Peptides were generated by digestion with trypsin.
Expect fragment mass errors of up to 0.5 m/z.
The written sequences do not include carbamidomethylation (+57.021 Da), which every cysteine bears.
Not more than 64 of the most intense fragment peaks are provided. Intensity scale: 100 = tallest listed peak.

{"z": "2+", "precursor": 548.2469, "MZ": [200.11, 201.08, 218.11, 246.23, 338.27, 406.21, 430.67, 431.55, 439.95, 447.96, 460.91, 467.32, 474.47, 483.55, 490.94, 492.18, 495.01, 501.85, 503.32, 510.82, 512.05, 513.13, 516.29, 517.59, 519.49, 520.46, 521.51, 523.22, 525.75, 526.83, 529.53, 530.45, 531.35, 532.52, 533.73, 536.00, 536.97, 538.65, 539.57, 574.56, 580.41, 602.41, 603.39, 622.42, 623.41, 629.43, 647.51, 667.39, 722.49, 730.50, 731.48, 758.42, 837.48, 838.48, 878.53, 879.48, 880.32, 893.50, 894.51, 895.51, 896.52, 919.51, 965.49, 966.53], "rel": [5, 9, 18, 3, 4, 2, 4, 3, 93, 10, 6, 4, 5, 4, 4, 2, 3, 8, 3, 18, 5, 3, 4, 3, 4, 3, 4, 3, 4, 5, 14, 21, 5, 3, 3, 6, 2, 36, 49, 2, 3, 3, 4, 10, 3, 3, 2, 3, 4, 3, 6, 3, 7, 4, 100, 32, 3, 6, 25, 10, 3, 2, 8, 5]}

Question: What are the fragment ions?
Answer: 878.53 [y7], 439.95 [y7²⁺], 539.57 [prec-H2O²⁺], 879.48 [y7 isotope], 510.82 [y8-H2O²⁺], 218.11 [b2], 201.08 [b2-NH3], 200.11 [b2-H2O], 467.32 [y3], 338.27 [y2], 516.29 [b5], 580.41 [y4], 667.39 [y5], 758.42 [b7], 629.43 [b6]

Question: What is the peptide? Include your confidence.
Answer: GCPNSLEYR (confidence 99%)

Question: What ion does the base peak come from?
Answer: For m/z 878.53, the assignment is y7: the last 7 residues (PNSLEYR), charge 1+.

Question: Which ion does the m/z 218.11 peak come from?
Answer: The identity of the m/z 218.11 peak is b2: the first 2 residues (GC), charge 1+.